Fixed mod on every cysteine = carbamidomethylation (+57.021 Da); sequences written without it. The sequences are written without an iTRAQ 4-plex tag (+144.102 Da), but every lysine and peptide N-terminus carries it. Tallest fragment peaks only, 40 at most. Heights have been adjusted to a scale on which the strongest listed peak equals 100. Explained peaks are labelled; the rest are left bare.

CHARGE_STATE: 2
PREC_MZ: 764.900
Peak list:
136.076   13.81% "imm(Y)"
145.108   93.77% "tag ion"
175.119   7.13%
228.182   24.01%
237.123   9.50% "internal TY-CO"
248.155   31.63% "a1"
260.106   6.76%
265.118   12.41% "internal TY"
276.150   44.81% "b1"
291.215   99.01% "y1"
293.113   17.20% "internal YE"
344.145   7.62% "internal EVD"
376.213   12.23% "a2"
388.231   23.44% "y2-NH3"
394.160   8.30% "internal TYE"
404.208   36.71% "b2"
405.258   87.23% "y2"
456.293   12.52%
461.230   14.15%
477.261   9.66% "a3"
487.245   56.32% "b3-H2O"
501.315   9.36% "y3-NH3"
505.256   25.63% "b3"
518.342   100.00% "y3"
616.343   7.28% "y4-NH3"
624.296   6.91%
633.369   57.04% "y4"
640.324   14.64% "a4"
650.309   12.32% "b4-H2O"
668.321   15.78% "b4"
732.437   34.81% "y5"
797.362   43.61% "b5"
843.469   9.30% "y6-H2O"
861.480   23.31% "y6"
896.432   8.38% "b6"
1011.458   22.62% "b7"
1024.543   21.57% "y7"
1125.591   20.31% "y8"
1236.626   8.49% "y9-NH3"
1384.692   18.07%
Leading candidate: MQTYEVDLNK
Confidence: near certain
Modified residues: only the fixed ones
Molecular formula: C61[13C]6H109N15[15N]2O21S
Calculated monoisotopic mass: 1527.7847 Da
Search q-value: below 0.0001
From protein: Succinate dehydrogenase [ubiquinone] iron-sulfur subunit, mitochondrial (Sdhb, Q9CQA3)
Species: Mus musculus
Neutral mass: 1527.785 Da
Order taken from the database: none

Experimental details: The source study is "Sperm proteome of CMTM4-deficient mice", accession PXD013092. Sample from Mus musculus. Recorded for this sample: material: sperm; itraq mix: Cmtm4 knockout and wild type. Digestion protease: trypsin. MS used: Q Exactive.